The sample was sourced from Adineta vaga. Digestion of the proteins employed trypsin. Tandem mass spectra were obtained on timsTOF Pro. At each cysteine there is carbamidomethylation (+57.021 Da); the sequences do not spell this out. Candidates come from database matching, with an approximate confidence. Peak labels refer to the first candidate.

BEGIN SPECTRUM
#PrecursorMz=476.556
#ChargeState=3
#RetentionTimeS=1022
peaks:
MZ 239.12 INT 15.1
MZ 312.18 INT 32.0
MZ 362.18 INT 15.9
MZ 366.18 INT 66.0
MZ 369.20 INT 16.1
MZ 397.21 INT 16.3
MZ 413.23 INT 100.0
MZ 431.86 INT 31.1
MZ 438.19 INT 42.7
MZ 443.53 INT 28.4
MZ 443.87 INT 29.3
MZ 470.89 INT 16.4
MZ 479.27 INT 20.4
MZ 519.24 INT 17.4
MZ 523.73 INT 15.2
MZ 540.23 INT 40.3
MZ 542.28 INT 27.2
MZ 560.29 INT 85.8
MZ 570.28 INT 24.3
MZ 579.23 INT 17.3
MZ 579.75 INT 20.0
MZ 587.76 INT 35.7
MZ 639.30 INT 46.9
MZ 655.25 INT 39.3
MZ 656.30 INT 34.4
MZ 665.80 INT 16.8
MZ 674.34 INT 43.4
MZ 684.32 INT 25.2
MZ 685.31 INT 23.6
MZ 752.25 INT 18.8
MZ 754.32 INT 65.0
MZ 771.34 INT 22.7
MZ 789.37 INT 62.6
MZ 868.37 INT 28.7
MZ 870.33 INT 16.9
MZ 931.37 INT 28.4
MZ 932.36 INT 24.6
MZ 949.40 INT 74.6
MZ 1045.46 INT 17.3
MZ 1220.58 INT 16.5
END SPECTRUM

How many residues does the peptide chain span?
11 residues.

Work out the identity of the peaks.
312.18 (y2), 413.23 (y3), 560.29 (y4), 674.34 (y5), 789.37 (y6), 949.40 (y7), 443.53 (y10+++), 366.18 (b3), 479.27 (b4), 639.30 (b5), 754.32 (b6), 868.37 (b7), 542.28 (y4-H2O), 771.34 (y6-H2O), 931.37 (y7-H2O), 932.36 (y7-NH3), 1045.46 (y8-NH3), 587.76 (y9-NH3++), 470.89 (precursor-NH3+++), 443.87 (y10+++ isotope)

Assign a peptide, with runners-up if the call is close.
VHELCDNFTHR
Estimated confidence: 0.98